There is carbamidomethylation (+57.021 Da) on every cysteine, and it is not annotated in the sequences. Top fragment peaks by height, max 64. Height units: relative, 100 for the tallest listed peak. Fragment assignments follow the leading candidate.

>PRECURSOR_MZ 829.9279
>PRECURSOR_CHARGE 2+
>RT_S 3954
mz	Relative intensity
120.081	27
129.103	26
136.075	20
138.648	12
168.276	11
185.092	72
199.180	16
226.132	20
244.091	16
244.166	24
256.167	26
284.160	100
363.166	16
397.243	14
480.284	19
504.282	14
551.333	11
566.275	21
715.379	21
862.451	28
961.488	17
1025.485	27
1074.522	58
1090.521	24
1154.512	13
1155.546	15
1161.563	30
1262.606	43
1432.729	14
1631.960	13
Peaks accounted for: y2 +PK (244.166), y4 +PY (504.282), y6 +PN (715.379), y7 +F (862.451), y9 +PD (1074.522), y10 +S (1161.563), y11 +T (1262.606), b2 +(+26.02)-TG (185.092), b3 +V (284.160), b4 +I (397.243), y1-H2O (129.103), b5-H2O (480.284), a3 (256.167), Imm-F (120.081), Imm-Y (136.075)
Candidate: (+26.02)-TGVITSPDFPNPYPK, favoured, 80%

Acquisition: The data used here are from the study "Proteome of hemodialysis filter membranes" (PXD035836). Species of origin: Homo sapiens. Sample details: material: hemodialysis membrane eluate; clinical group: end stage renal disease; treatment: hemodialysis; extract: chaotropic buffer elution; time: day 5; method: Orbitrap Exploris 480 with FAIMS. The protease used was trypsin. MS/MS fragmentation: HCD.